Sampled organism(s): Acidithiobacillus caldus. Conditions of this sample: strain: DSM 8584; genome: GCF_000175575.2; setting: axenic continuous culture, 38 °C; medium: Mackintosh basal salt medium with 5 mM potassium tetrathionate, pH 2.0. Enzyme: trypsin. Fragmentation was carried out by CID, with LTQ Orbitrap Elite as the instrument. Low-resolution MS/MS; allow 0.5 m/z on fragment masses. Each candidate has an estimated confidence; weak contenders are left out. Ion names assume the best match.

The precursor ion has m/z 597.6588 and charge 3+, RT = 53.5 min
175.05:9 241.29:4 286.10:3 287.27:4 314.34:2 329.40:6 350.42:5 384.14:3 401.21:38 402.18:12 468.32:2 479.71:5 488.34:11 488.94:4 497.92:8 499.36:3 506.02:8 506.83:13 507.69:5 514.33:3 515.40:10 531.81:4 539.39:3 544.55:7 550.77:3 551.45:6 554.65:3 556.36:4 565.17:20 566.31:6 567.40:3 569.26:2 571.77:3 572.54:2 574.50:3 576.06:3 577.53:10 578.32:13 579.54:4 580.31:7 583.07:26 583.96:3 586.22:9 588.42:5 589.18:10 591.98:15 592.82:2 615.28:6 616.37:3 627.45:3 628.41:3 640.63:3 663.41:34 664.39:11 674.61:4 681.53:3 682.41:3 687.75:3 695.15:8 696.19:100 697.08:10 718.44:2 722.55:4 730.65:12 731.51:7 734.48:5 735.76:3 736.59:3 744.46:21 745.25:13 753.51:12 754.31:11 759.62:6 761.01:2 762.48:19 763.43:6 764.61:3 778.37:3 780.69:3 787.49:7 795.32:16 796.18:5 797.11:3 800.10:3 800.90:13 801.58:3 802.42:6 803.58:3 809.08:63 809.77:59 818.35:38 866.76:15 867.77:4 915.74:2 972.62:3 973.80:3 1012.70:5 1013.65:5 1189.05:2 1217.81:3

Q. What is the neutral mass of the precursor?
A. (m/z − 1.00728) × 3 = 1789.955 Da.

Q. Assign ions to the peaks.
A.
y1: 175.05
y5: 663.41
y8++: 515.40
y9++: 589.18
y11++: 696.19
y12++: 753.51
y13++: 818.35
b3: 401.21
b4: 514.33
b5: 615.28
b6: 762.48
b8: 972.62
b9++: 565.17
b13++: 809.08
precursor-H2O+++: 591.98
b3 13C: 402.18
b5 13C: 616.37
y5 13C: 664.39
b6 13C: 763.43

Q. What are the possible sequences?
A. REDITFPIRPYVER
Match probability: 99%

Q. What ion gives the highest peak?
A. Ion y11++ is the peak at m/z 696.19: the last 11 residues (ITFPIRPYVER), charge 2+.